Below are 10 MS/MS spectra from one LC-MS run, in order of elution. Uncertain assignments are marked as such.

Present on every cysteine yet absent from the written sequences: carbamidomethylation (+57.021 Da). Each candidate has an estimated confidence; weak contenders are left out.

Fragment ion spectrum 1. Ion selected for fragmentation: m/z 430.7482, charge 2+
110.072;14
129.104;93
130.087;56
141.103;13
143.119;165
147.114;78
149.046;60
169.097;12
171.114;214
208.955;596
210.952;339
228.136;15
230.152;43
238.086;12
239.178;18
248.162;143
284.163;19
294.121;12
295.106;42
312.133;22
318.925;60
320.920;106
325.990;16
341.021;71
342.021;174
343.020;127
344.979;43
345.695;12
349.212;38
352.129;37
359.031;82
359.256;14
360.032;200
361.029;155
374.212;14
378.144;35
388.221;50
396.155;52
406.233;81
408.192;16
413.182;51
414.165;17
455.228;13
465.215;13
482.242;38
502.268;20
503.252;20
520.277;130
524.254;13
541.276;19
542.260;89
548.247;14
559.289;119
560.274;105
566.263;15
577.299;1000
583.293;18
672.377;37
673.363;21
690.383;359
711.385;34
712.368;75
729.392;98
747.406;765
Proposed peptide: LGIGNGTTK
Estimated confidence: high
Ion assignments:
110.072;14 "?"
129.104;93 "y(1)-H2O"
130.087;56 "y(1)-NH3"
141.103;13 "?"
143.119;165 "a(2)"
147.114;78 "y(1)"
149.046;60 "?"
169.097;12 "?"
171.114;214 "b(2)"
208.955;596 "?"
210.952;339 "?"
228.136;15 "internal-GIG"
230.152;43 "y(2)-H2O"
238.086;12 "?"
239.178;18 "?"
248.162;143 "y(2)"
284.163;19 "?"
294.121;12 "?"
295.106;42 "?"
312.133;22 "?"
318.925;60 "?"
320.920;106 "?"
325.990;16 "?"
341.021;71 "?"
342.021;174 "?"
343.020;127 "?"
344.979;43 "?"
345.695;12 "y(7)++"
349.212;38 "y(3)"
352.129;37 "?"
359.031;82 "?"
359.256;14 "?"
360.032;200 "?"
361.029;155 "?"
374.212;14 "?"
378.144;35 "?"
388.221;50 "y(4)-H2O"
396.155;52 "?"
406.233;81 "y(4)"
408.192;16 "?"
413.182;51 "?"
414.165;17 "?"
455.228;13 "?"
465.215;13 "?"
482.242;38 "?"
502.268;20 "y(5)-H2O"
503.252;20 "y(5)-NH3"
520.277;130 "y(5)"
524.254;13 "?"
541.276;19 "?"
542.260;89 "?"
548.247;14 "?"
559.289;119 "y(6)-H2O"
560.274;105 "y(6)-NH3"
566.263;15 "?"
577.299;1000 "y(6)"
583.293;18 "?"
672.377;37 "y(7)-H2O"
673.363;21 "y(7)-NH3"
690.383;359 "y(7)"
711.385;34 "?"
712.368;75 "?"
729.392;98 "y(8)-H2O"
747.406;765 "y(8)"

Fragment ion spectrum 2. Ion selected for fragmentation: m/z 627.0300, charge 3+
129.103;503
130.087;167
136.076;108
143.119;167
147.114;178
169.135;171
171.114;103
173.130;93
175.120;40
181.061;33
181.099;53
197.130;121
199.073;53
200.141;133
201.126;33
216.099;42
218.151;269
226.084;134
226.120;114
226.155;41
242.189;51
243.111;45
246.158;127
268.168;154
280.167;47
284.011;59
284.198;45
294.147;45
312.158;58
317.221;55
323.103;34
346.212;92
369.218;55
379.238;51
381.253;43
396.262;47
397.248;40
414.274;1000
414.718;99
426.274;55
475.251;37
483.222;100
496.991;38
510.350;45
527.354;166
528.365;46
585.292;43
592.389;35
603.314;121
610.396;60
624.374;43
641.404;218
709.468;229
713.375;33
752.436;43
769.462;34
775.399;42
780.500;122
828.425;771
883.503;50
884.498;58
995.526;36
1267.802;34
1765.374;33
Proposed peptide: GLLKPTVASQN[Deamidated]QNLPVAK
Estimated confidence: medium
Other possibilities: GLLKPTVASQ[Deamidated]NQNLPVAK (very low)
Ion assignments (best match):
129.103;503 "y(1)-H2O"
130.087;167 "y(1)-NH3"
136.076;108 "?"
143.119;167 "a(2)"
147.114;178 "y(1)"
169.135;171 "internal-PV-CO"
171.114;103 "b(2)"
173.130;93 "?"
175.120;40 "?"
181.061;33 "?"
181.099;53 "?"
197.130;121 "internal-PV"
199.073;53 "?"
200.141;133 "y(2)-H2O"
201.126;33 "y(2)-NH3"
216.099;42 "internal-SQ"
218.151;269 "y(2)"
226.084;134 "?"
226.120;114 "?"
226.155;41 "internal-KP"
242.189;51 "internal-LK"
243.111;45 "internal-QN"
246.158;127 "?"
268.168;154 "internal-PVA"
280.167;47 "?"
284.011;59 "?"
284.198;45 "b(3)"
294.147;45 "?"
312.158;58 "?"
317.221;55 "y(3)"
323.103;34 "?"
346.212;92 "?"
369.218;55 "internal-PTVA"
379.238;51 "?"
381.253;43 "internal-LPVA"
396.262;47 "y(4)-H2O"
397.248;40 "y(4)-NH3"
414.274;1000 "y(4)"
414.718;99 "?"
426.274;55 "internal-KPTV"
475.251;37 "?"
483.222;100 "?"
496.991;38 "?"
510.350;45 "?"
527.354;166 "y(5)"
528.365;46 "?"
585.292;43 "?"
592.389;35 "b(6)-H2O"
603.314;121 "?"
610.396;60 "b(6)"
624.374;43 "y(6)-NH3"
641.404;218 "y(6)"
709.468;229 "b(7)"
713.375;33 "?"
752.436;43 "y(7)-NH3"
769.462;34 "y(7)"
775.399;42 "?"
780.500;122 "b(8)"
828.425;771 "?"
883.503;50 "?"
884.498;58 "y(8)"
995.526;36 "y(9)-NH3"
1267.802;34 "?"
1765.374;33 "?"

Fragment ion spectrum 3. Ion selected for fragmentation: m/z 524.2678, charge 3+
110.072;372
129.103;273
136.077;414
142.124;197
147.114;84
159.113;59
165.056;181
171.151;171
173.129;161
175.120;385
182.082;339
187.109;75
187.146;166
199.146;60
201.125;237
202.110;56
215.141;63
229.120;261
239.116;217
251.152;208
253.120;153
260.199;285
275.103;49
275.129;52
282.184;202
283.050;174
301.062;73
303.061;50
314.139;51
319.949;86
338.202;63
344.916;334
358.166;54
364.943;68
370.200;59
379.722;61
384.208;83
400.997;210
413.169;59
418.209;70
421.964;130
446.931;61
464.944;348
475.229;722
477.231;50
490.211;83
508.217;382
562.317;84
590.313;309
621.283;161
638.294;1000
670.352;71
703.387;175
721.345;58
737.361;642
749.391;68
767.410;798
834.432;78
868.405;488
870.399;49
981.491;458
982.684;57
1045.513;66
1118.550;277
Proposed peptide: ITTHHLMVYGNER
Estimated confidence: high
Ion assignments:
110.072;372 "Imm-H"
129.103;273 "?"
136.077;414 "Imm-Y"
142.124;197 "?"
147.114;84 "?"
159.113;59 "?"
165.056;181 "?"
171.151;171 "?"
173.129;161 "?"
175.120;385 "y(1)"
182.082;339 "?"
187.109;75 "?"
187.146;166 "a(2)"
199.146;60 "?"
201.125;237 "?"
202.110;56 "?"
215.141;63 "b(2)"
229.120;261 "?"
239.116;217 "internal-TH"
251.152;208 "internal-HL"
253.120;153 "?"
260.199;285 "?"
275.103;49 "?"
275.129;52 "internal-HH"
282.184;202 "?"
283.050;174 "?"
301.062;73 "?"
303.061;50 "?"
314.139;51 "?"
319.949;86 "?"
338.202;63 "?"
344.916;334 "?"
358.166;54 "?"
364.943;68 "?"
370.200;59 "?"
379.722;61 "?"
384.208;83 "?"
400.997;210 "?"
413.169;59 "?"
418.209;70 "y(3)"
421.964;130 "?"
446.931;61 "?"
464.944;348 "?"
475.229;722 "y(4)"
477.231;50 "?"
490.211;83 "?"
508.217;382 "?"
562.317;84 "a(5)"
590.313;309 "b(5)"
621.283;161 "?"
638.294;1000 "y(5)"
670.352;71 "?"
703.387;175 "b(6)"
721.345;58 "?"
737.361;642 "y(6)"
749.391;68 "?"
767.410;798 "?"
834.432;78 "b(7)"
868.405;488 "y(7)"
870.399;49 "?"
981.491;458 "y(8)"
982.684;57 "?"
1045.513;66 "?"
1118.550;277 "y(9)"

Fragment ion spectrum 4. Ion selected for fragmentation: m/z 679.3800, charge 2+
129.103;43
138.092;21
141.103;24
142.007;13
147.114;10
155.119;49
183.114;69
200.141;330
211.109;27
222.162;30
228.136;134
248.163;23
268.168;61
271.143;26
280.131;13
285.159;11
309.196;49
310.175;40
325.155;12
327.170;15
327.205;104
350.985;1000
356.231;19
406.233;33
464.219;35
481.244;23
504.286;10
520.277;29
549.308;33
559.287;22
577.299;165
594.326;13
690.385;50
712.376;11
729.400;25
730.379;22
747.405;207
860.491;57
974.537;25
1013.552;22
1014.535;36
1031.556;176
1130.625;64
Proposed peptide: NLVGNLGIGNGTTK
Estimated confidence: high
Ion assignments:
129.103;43 "y(1)-H2O"
138.092;21 "?"
141.103;24 "?"
142.007;13 "?"
147.114;10 "y(1)"
155.119;49 "?"
183.114;69 "?"
200.141;330 "a(2)"
211.109;27 "b(2)-NH3"
222.162;30 "?"
228.136;134 "b(2)"
248.163;23 "y(2)"
268.168;61 "?"
271.143;26 "internal-VGN"
280.131;13 "?"
285.159;11 "internal-GNL"
309.196;49 "b(3)-H2O"
310.175;40 "b(3)-NH3"
325.155;12 "?"
327.170;15 "?"
327.205;104 "b(3)"
350.985;1000 "?"
356.231;19 "?"
406.233;33 "y(4)"
464.219;35 "?"
481.244;23 "b(5)-NH3"
504.286;10 "?"
520.277;29 "y(5)"
549.308;33 "?"
559.287;22 "y(6)-H2O"
577.299;165 "y(6)"
594.326;13 "b(6)-NH3"
690.385;50 "y(7)"
712.376;11 "?"
729.400;25 "y(8)-H2O"
730.379;22 "y(8)-NH3"
747.405;207 "y(8)"
860.491;57 "y(9)"
974.537;25 "y(10)"
1013.552;22 "y(11)-H2O"
1014.535;36 "y(11)-NH3"
1031.556;176 "y(11)"
1130.625;64 "y(12)"

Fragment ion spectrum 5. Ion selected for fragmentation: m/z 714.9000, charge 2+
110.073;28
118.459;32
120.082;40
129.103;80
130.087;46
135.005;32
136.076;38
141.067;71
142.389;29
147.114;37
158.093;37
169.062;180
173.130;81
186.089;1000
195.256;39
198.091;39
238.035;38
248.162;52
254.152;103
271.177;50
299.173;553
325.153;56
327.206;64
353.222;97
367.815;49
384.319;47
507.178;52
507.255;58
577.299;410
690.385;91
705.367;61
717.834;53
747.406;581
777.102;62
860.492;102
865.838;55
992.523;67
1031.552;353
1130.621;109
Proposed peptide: ANLVGNLGIGNGTTK
Estimated confidence: high
Ion assignments:
110.073;28 "?"
118.459;32 "?"
120.082;40 "?"
129.103;80 "y(1)-H2O"
130.087;46 "y(1)-NH3"
135.005;32 "?"
136.076;38 "?"
141.067;71 "?"
142.389;29 "?"
147.114;37 "y(1)"
158.093;37 "a(2)"
169.062;180 "b(2)-NH3"
173.130;81 "?"
186.089;1000 "b(2)"
195.256;39 "?"
198.091;39 "?"
238.035;38 "?"
248.162;52 "y(2)"
254.152;103 "?"
271.177;50 "a(3)"
299.173;553 "b(3)"
325.153;56 "?"
327.206;64 "internal-NLV"
353.222;97 "?"
367.815;49 "?"
384.319;47 "?"
507.178;52 "?"
507.255;58 "?"
577.299;410 "y(6)"
690.385;91 "y(7)"
705.367;61 "?"
717.834;53 "?"
747.406;581 "y(8)"
777.102;62 "?"
860.492;102 "y(9)"
865.838;55 "?"
992.523;67 "?"
1031.552;353 "y(11)"
1130.621;109 "y(12)"

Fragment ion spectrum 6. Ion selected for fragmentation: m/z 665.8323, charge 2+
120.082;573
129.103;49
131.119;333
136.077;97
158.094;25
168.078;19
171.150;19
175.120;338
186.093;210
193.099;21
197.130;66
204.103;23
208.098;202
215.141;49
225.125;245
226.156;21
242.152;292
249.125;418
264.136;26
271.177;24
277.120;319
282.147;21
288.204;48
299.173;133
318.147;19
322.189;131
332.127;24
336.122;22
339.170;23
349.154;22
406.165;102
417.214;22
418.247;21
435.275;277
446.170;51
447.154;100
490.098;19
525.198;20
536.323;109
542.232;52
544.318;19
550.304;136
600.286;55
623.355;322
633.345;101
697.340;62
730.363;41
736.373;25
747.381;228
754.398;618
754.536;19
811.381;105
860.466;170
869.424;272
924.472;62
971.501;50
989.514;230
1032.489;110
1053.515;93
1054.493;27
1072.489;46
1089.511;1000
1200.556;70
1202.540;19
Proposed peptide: LQGYDMSTFIR
Estimated confidence: high
Ion assignments:
120.082;573 "Imm-F"
129.103;49 "?"
131.119;333 "?"
136.077;97 "Imm-Y"
158.094;25 "y(1)-NH3"
168.078;19 "?"
171.150;19 "?"
175.120;338 "y(1)"
186.093;210 "?"
193.099;21 "?"
197.130;66 "?"
204.103;23 "?"
208.098;202 "?"
215.141;49 "?"
225.125;245 "b(2)-NH3"
226.156;21 "?"
242.152;292 "b(2)"
249.125;418 "internal-TF"
264.136;26 "?"
271.177;24 "a(3)"
277.120;319 "?"
282.147;21 "b(3)-NH3"
288.204;48 "y(2)"
299.173;133 "b(3)"
318.147;19 "?"
322.189;131 "?"
332.127;24 "?"
336.122;22 "internal-GYD"
339.170;23 "?"
349.154;22 "internal-QGY"
406.165;102 "?"
417.214;22 "?"
418.247;21 "y(3)-NH3"
435.275;277 "y(3)"
446.170;51 "?"
447.154;100 "?"
490.098;19 "?"
525.198;20 "?"
536.323;109 "y(4)"
542.232;52 "?"
544.318;19 "?"
550.304;136 "?"
600.286;55 "y(10)-H2O++"
623.355;322 "y(5)"
633.345;101 "?"
697.340;62 "?"
730.363;41 "?"
736.373;25 "?"
747.381;228 "?"
754.398;618 "y(6)"
754.536;19 "?"
811.381;105 "?"
860.466;170 "?"
869.424;272 "y(7)"
924.472;62 "?"
971.501;50 "?"
989.514;230 "?"
1032.489;110 "y(8)"
1053.515;93 "?"
1054.493;27 "?"
1072.489;46 "y(9)-NH3"
1089.511;1000 "y(9)"
1200.556;70 "?"
1202.540;19 "?"

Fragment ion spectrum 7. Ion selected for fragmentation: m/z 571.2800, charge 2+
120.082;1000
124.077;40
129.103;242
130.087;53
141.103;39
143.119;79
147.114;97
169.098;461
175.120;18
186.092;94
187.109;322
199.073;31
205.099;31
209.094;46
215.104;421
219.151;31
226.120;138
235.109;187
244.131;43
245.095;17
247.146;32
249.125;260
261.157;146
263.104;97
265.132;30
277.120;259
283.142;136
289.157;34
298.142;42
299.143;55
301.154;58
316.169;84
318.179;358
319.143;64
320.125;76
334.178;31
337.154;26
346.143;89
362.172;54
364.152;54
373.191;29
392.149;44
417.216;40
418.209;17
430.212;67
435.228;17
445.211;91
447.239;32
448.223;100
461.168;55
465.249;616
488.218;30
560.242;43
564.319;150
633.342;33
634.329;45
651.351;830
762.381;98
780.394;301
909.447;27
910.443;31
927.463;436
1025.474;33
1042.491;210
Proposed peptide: VDFESVFGNK
Estimated confidence: fairly high
Ion assignments:
120.082;1000 "Imm-F"
124.077;40 "?"
129.103;242 "y(1)-H2O"
130.087;53 "y(1)-NH3"
141.103;39 "?"
143.119;79 "?"
147.114;97 "y(1)"
169.098;461 "?"
175.120;18 "?"
186.092;94 "?"
187.109;322 "a(2)"
199.073;31 "?"
205.099;31 "internal-FG"
209.094;46 "?"
215.104;421 "b(2)"
219.151;31 "internal-VF-CO"
226.120;138 "?"
235.109;187 "internal-DF-CO"
244.131;43 "y(2)-NH3"
245.095;17 "?"
247.146;32 "internal-VF"
249.125;260 "internal-FE-CO"
261.157;146 "y(2)"
263.104;97 "internal-DF"
265.132;30 "?"
277.120;259 "internal-FE"
283.142;136 "?"
289.157;34 "?"
298.142;42 "?"
299.143;55 "?"
301.154;58 "y(3)-NH3"
316.169;84 "?"
318.179;358 "y(3)"
319.143;64 "internal-FGN"
320.125;76 "?"
334.178;31 "a(3)"
337.154;26 "?"
346.143;89 "internal-FES-H2O"
362.172;54 "b(3)"
364.152;54 "internal-FES"
373.191;29 "?"
392.149;44 "internal-DFE"
417.216;40 "?"
418.209;17 "internal-VFGN"
430.212;67 "?"
435.228;17 "?"
445.211;91 "?"
447.239;32 "y(4)-H2O"
448.223;100 "y(4)-NH3"
461.168;55 "?"
465.249;616 "y(4)"
488.218;30 "?"
560.242;43 "b(5)-H2O"
564.319;150 "y(5)"
633.342;33 "y(6)-H2O"
634.329;45 "y(6)-NH3"
651.351;830 "y(6)"
762.381;98 "y(7)-H2O"
780.394;301 "y(7)"
909.447;27 "y(8)-H2O"
910.443;31 "y(8)-NH3"
927.463;436 "y(8)"
1025.474;33 "y(9)-NH3"
1042.491;210 "y(9)"

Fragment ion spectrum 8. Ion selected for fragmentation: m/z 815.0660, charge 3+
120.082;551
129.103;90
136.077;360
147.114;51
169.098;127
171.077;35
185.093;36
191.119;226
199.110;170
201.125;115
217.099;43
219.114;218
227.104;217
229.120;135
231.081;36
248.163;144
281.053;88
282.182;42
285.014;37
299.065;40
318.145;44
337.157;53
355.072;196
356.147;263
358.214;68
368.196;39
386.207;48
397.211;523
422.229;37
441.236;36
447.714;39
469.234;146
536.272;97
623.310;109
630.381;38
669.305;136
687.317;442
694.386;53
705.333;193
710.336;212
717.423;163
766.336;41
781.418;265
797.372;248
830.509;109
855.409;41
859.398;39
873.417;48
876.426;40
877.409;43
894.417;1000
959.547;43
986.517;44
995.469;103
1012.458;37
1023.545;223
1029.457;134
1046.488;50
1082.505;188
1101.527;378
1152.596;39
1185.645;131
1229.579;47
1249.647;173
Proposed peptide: SAGGIM[Oxidation]TAPAIDIFSTPSSSNSTSK
Estimated confidence: high
Ion assignments:
120.082;551 "Imm-F"
129.103;90 "y(1)-H2O"
136.077;360 "?"
147.114;51 "y(1)"
169.098;127 "internal-AP"
171.077;35 "?"
185.093;36 "internal-PS"
191.119;226 "?"
199.110;170 "internal-TP"
201.125;115 "internal-ID-CO"
217.099;43 "?"
219.114;218 "?"
227.104;217 "?"
229.120;135 "internal-ID"
231.081;36 "?"
248.163;144 "?"
281.053;88 "?"
282.182;42 "internal-PAI"
285.014;37 "?"
299.065;40 "?"
318.145;44 "?"
337.157;53 "?"
355.072;196 "?"
356.147;263 "?"
358.214;68 "a(5)"
368.196;39 "b(5)-H2O"
386.207;48 "b(5)"
397.211;523 "internal-PAID"
422.229;37 "y(4)"
441.236;36 "?"
447.714;39 "y(9)++"
469.234;146 "?"
536.272;97 "y(5)"
623.310;109 "y(6)"
630.381;38 "?"
669.305;136 "?"
687.317;442 "b(8)-H2O"
694.386;53 "?"
705.333;193 "b(8)"
710.336;212 "y(7)"
717.423;163 "?"
766.336;41 "?"
781.418;265 "?"
797.372;248 "y(8)"
830.509;109 "?"
855.409;41 "b(10)-H2O"
859.398;39 "?"
873.417;48 "b(10)"
876.426;40 "y(9)-H2O"
877.409;43 "y(9)-NH3"
894.417;1000 "y(9)"
959.547;43 "?"
986.517;44 "b(11)"
995.469;103 "y(10)"
1012.458;37 "?"
1023.545;223 "?"
1029.457;134 "?"
1046.488;50 "?"
1082.505;188 "y(11)"
1101.527;378 "b(12)"
1152.596;39 "?"
1185.645;131 "?"
1229.579;47 "y(12)"
1249.647;173 "?"

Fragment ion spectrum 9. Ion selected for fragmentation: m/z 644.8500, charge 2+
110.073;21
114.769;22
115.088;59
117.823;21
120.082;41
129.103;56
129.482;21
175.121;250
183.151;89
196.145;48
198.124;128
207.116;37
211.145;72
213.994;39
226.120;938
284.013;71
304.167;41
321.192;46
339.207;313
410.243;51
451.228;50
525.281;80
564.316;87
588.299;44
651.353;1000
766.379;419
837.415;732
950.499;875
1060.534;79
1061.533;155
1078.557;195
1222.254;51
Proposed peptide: IPQLADSLFER
Estimated confidence: high
Ion assignments:
110.073;21 "?"
114.769;22 "?"
115.088;59 "?"
117.823;21 "?"
120.082;41 "Imm-F"
129.103;56 "?"
129.482;21 "?"
175.121;250 "y(1)"
183.151;89 "a(2)"
196.145;48 "?"
198.124;128 "internal-PQ-CO"
207.116;37 "?"
211.145;72 "b(2)"
213.994;39 "?"
226.120;938 "internal-PQ"
284.013;71 "?"
304.167;41 "y(2)"
321.192;46 "b(3)-H2O"
339.207;313 "b(3)"
410.243;51 "internal-PQLA"
451.228;50 "y(3)"
525.281;80 "?"
564.316;87 "y(4)"
588.299;44 "y(10)++"
651.353;1000 "y(5)"
766.379;419 "y(6)"
837.415;732 "y(7)"
950.499;875 "y(8)"
1060.534;79 "y(9)-H2O"
1061.533;155 "y(9)-NH3"
1078.557;195 "y(9)"
1222.254;51 "?"

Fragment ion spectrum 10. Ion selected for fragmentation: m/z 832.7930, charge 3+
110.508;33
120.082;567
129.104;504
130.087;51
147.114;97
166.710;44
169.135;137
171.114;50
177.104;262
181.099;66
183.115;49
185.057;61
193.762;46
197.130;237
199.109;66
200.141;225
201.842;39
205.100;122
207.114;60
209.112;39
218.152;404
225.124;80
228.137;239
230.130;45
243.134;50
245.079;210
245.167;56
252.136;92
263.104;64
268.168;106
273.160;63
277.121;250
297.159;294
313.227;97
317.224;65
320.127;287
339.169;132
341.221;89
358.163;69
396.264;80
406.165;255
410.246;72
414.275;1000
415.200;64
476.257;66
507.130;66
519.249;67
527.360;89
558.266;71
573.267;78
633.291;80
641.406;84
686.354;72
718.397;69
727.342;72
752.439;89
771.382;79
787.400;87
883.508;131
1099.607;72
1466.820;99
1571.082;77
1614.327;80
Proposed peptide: GFDELGGLLKPTVASQNQNLPVAK
Estimated confidence: fairly high
Ion assignments:
110.508;33 "?"
120.082;567 "Imm-F"
129.104;504 "y(1)-H2O"
130.087;51 "y(1)-NH3"
147.114;97 "y(1)"
166.710;44 "?"
169.135;137 "internal-PV-CO"
171.114;50 "internal-LG"
177.104;262 "a(2)"
181.099;66 "internal-PT-H2O"
183.115;49 "?"
185.057;61 "?"
193.762;46 "?"
197.130;237 "internal-PV"
199.109;66 "internal-PT"
200.141;225 "y(2)-H2O"
201.842;39 "?"
205.100;122 "b(2)"
207.114;60 "?"
209.112;39 "?"
218.152;404 "y(2)"
225.124;80 "internal-EL-H2O"
228.137;239 "internal-NL"
230.130;45 "?"
243.134;50 "internal-EL"
245.079;210 "internal-DE"
245.167;56 "?"
252.136;92 "?"
263.104;64 "internal-FD"
268.168;106 "internal-PVA"
273.160;63 "?"
277.121;250 "?"
297.159;294 "?"
313.227;97 "?"
317.224;65 "y(3)"
320.127;287 "b(3)"
339.169;132 "?"
341.221;89 "internal-LGGL"
358.163;69 "internal-DEL"
396.264;80 "y(4)-H2O"
406.165;255 "?"
410.246;72 "?"
414.275;1000 "y(4)"
415.200;64 "?"
476.257;66 "?"
507.130;66 "?"
519.249;67 "?"
527.360;89 "y(5)"
558.266;71 "?"
573.267;78 "?"
633.291;80 "?"
641.406;84 "y(6)"
686.354;72 "?"
718.397;69 "?"
727.342;72 "?"
752.439;89 "y(7)-NH3"
771.382;79 "b(8)-H2O"
787.400;87 "?"
883.508;131 "y(8)"
1099.607;72 "?"
1466.820;99 "y(14)"
1571.082;77 "?"
1614.327;80 "?"

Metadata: The sample was taken from Homo sapiens. Tandem mass spectra were obtained by HCD.